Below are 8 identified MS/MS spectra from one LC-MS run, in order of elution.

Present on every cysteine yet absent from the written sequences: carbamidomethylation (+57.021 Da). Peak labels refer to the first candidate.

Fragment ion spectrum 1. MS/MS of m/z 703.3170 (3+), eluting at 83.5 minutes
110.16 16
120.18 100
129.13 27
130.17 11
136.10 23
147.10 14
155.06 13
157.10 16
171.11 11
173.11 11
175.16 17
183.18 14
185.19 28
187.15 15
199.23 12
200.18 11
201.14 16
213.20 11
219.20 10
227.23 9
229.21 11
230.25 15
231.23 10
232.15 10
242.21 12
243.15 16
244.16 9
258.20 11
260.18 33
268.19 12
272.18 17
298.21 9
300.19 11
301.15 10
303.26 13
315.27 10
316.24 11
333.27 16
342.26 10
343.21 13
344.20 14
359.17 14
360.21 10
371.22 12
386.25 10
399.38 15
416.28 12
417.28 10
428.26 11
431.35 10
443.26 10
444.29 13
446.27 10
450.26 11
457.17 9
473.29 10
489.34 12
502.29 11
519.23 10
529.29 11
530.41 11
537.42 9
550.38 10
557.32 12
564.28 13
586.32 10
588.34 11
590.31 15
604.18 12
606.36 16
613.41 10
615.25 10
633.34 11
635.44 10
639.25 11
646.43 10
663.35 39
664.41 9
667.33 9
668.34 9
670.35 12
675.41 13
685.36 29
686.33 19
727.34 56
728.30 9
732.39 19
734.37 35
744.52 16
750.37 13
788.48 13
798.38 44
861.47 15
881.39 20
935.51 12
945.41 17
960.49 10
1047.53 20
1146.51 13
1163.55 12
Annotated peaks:
* 175.16 = y1
* 303.26 = y3
* 450.26 = y4
* 613.41 = y5
* 670.35 = y6
* 727.34 = y7
* 798.38 = y8
* 945.41 = y9
* 187.15 = b2
* 550.38 = b5
* 750.37 = b7
* 1163.55 = b11
* 960.49 = b9-H2O
* 120.18 = imm(F)
* 136.10 = imm(Y)
* 728.30 = y7 13C
Peptide call: ADFTDTVIDNAFAGGYM(+15.99)AGR [0.99]
Bonds covered: 11 of 19; Order not fixed by the main ion series: A1-D2, F3-D5, T6-V7, I8-A11, A18-G19

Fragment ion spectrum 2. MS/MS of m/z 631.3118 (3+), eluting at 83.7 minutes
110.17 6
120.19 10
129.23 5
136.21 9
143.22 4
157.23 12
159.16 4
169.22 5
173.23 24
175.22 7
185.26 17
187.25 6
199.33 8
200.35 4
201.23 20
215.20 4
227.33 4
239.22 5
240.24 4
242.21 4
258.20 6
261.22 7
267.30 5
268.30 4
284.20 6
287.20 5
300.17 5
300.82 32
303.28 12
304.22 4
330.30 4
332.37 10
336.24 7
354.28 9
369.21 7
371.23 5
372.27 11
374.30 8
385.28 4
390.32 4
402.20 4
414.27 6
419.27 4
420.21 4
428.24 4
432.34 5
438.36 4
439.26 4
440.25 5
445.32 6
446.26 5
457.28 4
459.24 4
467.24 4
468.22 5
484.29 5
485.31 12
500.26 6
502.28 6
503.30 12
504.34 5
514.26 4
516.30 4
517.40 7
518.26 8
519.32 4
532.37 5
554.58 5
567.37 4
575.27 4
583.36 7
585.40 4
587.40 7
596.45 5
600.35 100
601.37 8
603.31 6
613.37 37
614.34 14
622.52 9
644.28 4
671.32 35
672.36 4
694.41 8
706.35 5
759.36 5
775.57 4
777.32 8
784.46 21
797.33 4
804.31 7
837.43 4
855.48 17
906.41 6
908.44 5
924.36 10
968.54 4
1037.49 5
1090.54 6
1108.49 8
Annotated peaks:
* 175.22 = y1
* 303.28 = y2
* 432.34 = y3
* 503.30 = y4
* 600.35 = y5
* 300.82 = y5²⁺
* 671.32 = y6
* 784.46 = y7
* 855.48 = y8
* 968.54 = y9
* 201.23 = b2
* 419.27 = b4
* 777.32 = b8
* 924.36 = b9
* 1037.49 = b10
* 1108.49 = b11
* 157.23 = y1-H2O
* 414.27 = y3-H2O
* 759.36 = b8-H2O
* 906.41 = b9-H2O
* 1090.54 = b11-H2O
* 173.23 = a2
* 120.19 = imm(F)
* 504.34 = y4 13C
* 601.37 = y5 13C
* 672.36 = y6 13C
Peptide call: SLMSGEGDFLALAPAEQR [0.99]
Bonds covered: 12 of 17; Order not fixed by the main ion series: S1-L2, M3-S4, G5-D8

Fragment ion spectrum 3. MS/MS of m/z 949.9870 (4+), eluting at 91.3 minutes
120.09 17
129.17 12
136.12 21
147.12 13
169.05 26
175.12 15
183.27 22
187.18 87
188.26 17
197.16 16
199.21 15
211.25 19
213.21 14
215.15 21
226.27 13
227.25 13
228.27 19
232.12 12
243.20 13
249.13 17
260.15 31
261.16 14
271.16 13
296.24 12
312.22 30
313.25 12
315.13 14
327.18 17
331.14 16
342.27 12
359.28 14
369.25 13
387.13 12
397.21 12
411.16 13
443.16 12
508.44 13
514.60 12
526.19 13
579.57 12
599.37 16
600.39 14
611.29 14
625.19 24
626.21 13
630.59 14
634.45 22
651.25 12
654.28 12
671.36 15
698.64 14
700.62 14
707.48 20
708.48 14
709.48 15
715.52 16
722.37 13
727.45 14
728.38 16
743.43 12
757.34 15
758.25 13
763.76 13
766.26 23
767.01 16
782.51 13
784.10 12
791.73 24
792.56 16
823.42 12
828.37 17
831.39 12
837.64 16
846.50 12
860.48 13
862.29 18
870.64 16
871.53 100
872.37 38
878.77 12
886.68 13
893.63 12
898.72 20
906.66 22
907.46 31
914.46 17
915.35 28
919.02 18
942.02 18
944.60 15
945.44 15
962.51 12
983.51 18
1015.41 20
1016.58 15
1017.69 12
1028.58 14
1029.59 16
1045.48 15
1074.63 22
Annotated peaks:
* 175.12 = y1
* 599.37 = y5
* 728.38 = y6
* 914.46 = y7
* 1015.41 = y8
* 906.66 = y17²⁺
* 215.15 = b2
* 312.22 = b3
* 526.19 = b5
* 187.18 = a2
* 411.16 = y3 or b4
* 120.09 = imm(F)
* 1016.58 = y8 13C
Peptide call: TIPVDSLGRPLETTFVCVAPLTGNSGVTWETSHVR [0.90]
Bonds covered: 9 of 34; Order not fixed by the main ion series: T1-I2, V4-D5, S6-V18, A19-V27, T31-V34

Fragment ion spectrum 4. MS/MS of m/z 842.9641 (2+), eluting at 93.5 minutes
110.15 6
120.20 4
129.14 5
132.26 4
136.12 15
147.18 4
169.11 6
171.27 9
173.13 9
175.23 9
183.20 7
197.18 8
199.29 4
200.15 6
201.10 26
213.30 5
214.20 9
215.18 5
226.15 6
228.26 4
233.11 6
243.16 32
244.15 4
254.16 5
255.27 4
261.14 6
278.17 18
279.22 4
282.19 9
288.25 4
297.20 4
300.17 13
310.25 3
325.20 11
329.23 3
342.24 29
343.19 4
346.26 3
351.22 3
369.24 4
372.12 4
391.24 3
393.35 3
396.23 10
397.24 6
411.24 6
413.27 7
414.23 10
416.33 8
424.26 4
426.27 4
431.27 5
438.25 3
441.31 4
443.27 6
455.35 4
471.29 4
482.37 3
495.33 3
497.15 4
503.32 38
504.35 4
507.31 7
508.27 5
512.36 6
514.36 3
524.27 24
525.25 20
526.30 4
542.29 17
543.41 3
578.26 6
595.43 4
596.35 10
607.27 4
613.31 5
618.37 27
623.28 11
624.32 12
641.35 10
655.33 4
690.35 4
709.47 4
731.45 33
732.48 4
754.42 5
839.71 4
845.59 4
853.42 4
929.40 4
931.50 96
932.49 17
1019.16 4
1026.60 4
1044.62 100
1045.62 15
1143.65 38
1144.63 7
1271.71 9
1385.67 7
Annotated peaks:
* 175.23 = y1
* 288.25 = y2
* 416.33 = y4
* 503.32 = y5
* 618.37 = y6
* 731.45 = y7
* 931.50 = y9
* 1044.62 = y10
* 1143.65 = y11
* 1271.71 = y12
* 201.10 = b2
* 300.17 = b3
* 414.23 = b4
* 542.29 = b5
* 641.35 = b6
* 754.42 = b7
* 342.24 = y3-NH3
* 1026.60 = y10-H2O
* 183.20 = b2-H2O
* 282.19 = b3-H2O
* 396.23 = b4-H2O
* 524.27 = b5-H2O
* 623.28 = b6-H2O
* 624.32 = b6-NH3
* 173.13 = a2
* 613.31 = a6
* 504.35 = y5 13C
* 543.41 = b5 13C
* 732.48 = y7 13C
* 932.49 = y9 13C
* 1045.62 = y10 13C
* 1144.63 = y11 13C
Peptide call: EAVNQVISLLDSGALR [0.99]
Bonds covered: 12 of 15; Order not fixed by the main ion series: E1-A2, S8-L9, G13-A14

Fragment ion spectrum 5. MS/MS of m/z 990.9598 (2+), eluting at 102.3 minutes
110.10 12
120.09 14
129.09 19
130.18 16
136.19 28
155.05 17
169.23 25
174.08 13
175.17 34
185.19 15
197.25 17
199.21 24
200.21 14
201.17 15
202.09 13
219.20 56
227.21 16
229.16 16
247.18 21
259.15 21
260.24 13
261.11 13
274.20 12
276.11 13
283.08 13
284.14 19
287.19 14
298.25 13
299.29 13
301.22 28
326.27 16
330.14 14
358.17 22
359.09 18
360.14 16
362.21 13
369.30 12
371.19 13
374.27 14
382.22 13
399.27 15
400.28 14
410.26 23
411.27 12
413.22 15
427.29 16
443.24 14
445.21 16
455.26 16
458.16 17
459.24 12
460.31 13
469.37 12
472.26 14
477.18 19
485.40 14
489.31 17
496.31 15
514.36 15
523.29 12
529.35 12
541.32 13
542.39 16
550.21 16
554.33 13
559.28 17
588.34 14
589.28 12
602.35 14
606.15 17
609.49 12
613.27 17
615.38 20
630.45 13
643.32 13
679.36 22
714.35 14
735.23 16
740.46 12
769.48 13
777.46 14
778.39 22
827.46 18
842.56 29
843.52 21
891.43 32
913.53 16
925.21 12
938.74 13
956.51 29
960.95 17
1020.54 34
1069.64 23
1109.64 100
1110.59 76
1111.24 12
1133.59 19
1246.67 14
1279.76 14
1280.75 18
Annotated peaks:
* 175.17 = y1
* 274.20 = y2
* 550.21 = y4
* 679.36 = y5
* 778.39 = y6
* 891.43 = y7
* 1020.54 = y8
* 1133.59 = y9
* 1246.67 = y10
* 247.18 = b2
* 362.21 = b3
* 477.18 = b4
* 606.15 = b5
* 735.23 = b6
* 229.16 = b2-H2O
* 120.09 = a1
* 219.20 = a2
Peptide call: M(+15.99)VDDEELLELVEM(+15.99)EVR [0.99]
Bonds covered: 13 of 15; Order not fixed by the main ion series: M1-V2, M13-E14

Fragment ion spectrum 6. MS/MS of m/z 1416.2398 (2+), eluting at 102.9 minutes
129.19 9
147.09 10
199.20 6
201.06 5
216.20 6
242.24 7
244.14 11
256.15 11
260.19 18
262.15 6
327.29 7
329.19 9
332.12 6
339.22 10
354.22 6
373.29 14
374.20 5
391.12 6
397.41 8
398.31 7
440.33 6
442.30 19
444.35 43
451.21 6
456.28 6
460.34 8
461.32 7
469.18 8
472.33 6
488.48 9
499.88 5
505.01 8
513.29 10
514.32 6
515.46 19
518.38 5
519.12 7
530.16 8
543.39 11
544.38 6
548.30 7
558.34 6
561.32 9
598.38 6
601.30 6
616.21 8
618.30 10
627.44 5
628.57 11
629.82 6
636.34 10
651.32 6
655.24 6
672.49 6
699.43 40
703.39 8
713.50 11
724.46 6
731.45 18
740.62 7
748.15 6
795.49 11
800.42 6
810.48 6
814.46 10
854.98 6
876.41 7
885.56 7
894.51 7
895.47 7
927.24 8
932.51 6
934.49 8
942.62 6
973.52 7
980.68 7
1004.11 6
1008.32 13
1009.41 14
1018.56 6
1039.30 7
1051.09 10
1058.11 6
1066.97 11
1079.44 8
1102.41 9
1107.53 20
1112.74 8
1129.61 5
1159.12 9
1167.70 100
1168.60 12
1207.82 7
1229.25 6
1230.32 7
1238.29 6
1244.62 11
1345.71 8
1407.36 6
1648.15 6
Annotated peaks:
* 147.09 = y1
* 260.19 = y2
* 373.29 = y3
* 444.35 = y4
* 515.46 = y5
* 628.57 = y6
* 699.43 = y7
* 814.46 = y8
* 885.56 = y9
* 1167.70 = y12
* 1051.09 = y20²⁺
* 1238.29 = y24²⁺
* 244.14 = b2
* 561.32 = b5
* 618.30 = b6
* 731.45 = b7
* 894.51 = b8
* 1107.53 = b10
* 1244.62 = b11
* 1345.71 = b12
* 1066.97 = b20²⁺
* 1159.12 = b22²⁺
* 129.19 = y1-H2O
* 242.24 = y2-H2O
* 339.22 = b3-H2O
* 543.39 = b5-H2O
* 601.30 = b6-NH3
* 713.50 = b7-H2O
* 876.41 = b8-H2O
* 216.20 = a2
* 329.19 = a3
* 703.39 = a7
* 1407.36 = precursor-H2O²⁺
* 1168.60 = y12 13C
Peptide call: DKLGFGIYNVHTGFDPANADALAALLK [0.99]
Bonds covered: 19 of 26; Order not fixed by the main ion series: D1-K2, G4-F5, N9-V10, G13-D15, P16-N18

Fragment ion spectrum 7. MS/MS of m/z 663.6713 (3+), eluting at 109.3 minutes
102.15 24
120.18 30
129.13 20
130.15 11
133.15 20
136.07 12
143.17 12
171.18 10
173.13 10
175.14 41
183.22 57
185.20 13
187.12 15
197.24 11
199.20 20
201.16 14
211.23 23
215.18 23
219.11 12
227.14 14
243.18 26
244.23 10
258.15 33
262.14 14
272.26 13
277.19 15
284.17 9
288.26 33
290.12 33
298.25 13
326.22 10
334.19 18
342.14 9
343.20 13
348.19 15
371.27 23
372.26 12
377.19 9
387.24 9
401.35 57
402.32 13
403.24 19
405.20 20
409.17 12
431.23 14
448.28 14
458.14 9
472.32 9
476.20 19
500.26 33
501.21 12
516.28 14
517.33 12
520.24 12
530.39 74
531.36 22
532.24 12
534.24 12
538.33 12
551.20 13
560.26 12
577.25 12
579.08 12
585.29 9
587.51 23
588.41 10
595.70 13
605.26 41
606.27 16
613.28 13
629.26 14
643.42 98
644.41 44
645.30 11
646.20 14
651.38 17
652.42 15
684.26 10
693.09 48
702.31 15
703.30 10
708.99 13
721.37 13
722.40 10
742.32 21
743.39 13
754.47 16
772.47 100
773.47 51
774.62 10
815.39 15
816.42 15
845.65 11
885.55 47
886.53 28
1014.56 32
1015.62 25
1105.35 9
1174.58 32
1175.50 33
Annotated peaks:
* 175.14 = y1
* 288.26 = y2
* 401.35 = y3
* 530.39 = y4
* 643.42 = y5
* 772.47 = y6
* 885.55 = y7
* 1014.56 = y8
* 1174.58 = y9
* 693.09 = y11²⁺
* 129.13 = b2
* 258.15 = b3
* 405.20 = b4
* 476.20 = b5
* 605.26 = b6
* 702.31 = b7
* 815.39 = b8
* 754.47 = y6-H2O
* 377.19 = a4
* 448.28 = a5
* 577.25 = a6
* 120.18 = imm(F)
* 402.32 = y3 13C
* 531.36 = y4 13C
* 606.27 = b6 13C
* 773.47 = y6 13C
* 886.53 = y7 13C
* 1015.62 = y8 13C
Peptide call: AGEFAEPICELELELLR [0.99]
Bonds covered: 15 of 16; Order not fixed by the main ion series: A1-G2

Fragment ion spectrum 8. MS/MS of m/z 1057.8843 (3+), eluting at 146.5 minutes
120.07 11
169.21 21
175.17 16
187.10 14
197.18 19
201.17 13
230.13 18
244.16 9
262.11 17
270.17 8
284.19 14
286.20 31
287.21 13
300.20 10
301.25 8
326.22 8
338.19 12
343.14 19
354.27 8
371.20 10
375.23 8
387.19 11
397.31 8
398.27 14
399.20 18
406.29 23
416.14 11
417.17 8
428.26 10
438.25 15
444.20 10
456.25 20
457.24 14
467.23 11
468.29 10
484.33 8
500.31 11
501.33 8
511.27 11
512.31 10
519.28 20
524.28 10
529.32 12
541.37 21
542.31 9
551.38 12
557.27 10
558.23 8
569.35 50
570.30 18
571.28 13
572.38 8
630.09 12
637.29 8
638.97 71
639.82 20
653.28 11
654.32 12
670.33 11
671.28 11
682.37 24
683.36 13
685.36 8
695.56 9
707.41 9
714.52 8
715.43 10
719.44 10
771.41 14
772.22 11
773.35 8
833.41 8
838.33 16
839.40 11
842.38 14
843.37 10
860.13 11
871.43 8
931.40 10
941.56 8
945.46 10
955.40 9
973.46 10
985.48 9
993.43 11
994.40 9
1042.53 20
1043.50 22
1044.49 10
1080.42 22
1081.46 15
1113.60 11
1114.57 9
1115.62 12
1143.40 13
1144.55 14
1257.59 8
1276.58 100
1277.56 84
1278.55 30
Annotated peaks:
* 175.17 = y1
* 406.29 = y4
* 519.28 = y5
* 719.44 = y7
* 833.41 = y8
* 993.43 = y9
* 1080.42 = y10
* 1276.58 = y12
* 638.97 = y12²⁺
* 973.46 = y19²⁺
* 286.20 = b3
* 399.20 = b4
* 456.25 = b5
* 569.35 = b6
* 682.37 = b7
* 842.38 = b8
* 1042.53 = b10
* 1113.60 = b11
* 871.43 = y17-H2O²⁺
* 438.25 = b5-H2O
* 371.20 = a4
* 428.26 = a5
* 771.41 = b15²⁺ or y15-H2O²⁺
* 570.30 = b6 13C
* 683.36 = b7 13C
* 994.40 = y9 13C
* 1081.46 = y10 13C
* 1114.57 = b11 13C
* 1277.56 = y12 13C
Peptide call: GDILGLLCSLALDAEAVAIPVSCNSIISSGR [0.99]
Bonds covered: 17 of 30; Order not fixed by the main ion series: G1-I3, S9-L10, D13-I19, P20-V21, S25-I26, S28-G30

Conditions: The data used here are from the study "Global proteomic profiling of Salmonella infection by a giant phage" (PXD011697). Cells pelleted, boiled in SDS buffer, separated on 12% SDS-PAGE, each lane cut into six slices, reduced (TCEP), alkylated (iodoacetamide), trypsin digested in gel; HPLC-ESI-MS/MS on Orbitrap Fusion Lumos. Sample conditions: organism: Salmonella enterica serovar Typhimurium; material: cells; medium: M9CA medium with glucose. Digestion was done with trypsin. These spectra were measured on Orbitrap Fusion Lumos. MS2 resolution: low (0.5 m/z tolerance).